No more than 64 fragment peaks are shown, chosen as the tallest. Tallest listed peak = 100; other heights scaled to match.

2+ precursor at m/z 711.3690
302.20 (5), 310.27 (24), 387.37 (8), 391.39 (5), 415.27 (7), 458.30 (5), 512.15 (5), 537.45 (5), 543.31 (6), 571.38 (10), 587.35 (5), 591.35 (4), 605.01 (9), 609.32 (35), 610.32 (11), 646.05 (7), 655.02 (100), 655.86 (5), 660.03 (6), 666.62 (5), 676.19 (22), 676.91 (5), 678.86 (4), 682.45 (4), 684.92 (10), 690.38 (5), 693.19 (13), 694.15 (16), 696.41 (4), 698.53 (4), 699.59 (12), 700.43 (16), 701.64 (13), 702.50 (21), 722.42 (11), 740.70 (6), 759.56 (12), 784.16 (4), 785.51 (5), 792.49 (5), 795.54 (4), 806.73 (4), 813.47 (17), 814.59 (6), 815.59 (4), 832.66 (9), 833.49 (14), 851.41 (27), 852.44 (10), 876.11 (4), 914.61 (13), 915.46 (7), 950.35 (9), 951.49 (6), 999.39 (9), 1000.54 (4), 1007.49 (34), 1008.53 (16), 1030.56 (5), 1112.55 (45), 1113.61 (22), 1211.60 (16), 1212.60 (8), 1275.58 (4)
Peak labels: {"310.27": "y2", "512.15": "y4", "609.32": "y5", "722.42": "y6", "851.41": "y7", "1007.49": "y9", "1211.60": "y11", "655.02": "y12^2+", "415.27": "b4", "571.38": "b6", "700.43": "b7", "813.47": "b8", "1112.55": "b11", "1275.58": "b12", "591.35": "y5-H2O", "833.49": "y7-H2O", "682.45": "b7-H2O", "795.54": "b8-H2O", "387.37": "a4", "543.31": "a6", "785.51": "a8", "702.50": "p-H2O^2+", "610.32": "y5 isotope", "814.59": "b8 isotope", "852.44": "y7 isotope", "1008.53": "y9 isotope", "1113.61": "b11 isotope", "1212.60": "y11 isotope"}
Match: LPGFGVELPSDYK
Match probability: 99%
Modified residues: none; Calculated mass: 1420.7238 Da; Backbone bonds with an ion: 9 of 12; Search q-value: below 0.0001; Measured neutral mass: 1420.723 Da; Residues the ladder does not order: G3-F4, G5-V6, S10-D11

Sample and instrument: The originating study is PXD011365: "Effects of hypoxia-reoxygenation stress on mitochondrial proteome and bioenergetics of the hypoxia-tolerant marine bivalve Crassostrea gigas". The origin of the sample is Magallana gigas. Experimental condition: material: gill mitochondria; extract: phosphoprotein-enriched mitochondrial proteins. The protease used was trypsin. Fragment m/z values are accurate only to about 0.5.